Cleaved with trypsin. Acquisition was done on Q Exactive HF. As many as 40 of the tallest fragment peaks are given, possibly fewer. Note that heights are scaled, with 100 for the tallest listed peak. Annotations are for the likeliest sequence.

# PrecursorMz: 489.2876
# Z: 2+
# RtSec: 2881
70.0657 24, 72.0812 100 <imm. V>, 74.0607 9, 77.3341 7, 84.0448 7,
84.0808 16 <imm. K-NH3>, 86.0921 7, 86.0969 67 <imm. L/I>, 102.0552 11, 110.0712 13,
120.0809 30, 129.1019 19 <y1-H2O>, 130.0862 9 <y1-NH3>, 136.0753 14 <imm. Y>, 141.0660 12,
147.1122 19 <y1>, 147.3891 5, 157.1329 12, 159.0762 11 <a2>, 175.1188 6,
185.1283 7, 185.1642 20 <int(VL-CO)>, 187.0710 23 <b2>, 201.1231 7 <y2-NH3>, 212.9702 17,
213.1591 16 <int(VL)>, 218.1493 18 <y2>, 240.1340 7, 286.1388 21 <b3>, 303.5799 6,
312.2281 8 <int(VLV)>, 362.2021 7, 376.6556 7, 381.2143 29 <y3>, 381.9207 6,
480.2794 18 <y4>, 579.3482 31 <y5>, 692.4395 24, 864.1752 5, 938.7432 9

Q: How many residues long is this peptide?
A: Length: 9 residues.

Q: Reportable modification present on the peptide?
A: No, nothing to report.

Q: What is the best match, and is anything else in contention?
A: ADVLVVYAK
P(correct): 99%

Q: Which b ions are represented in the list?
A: b2 and b3.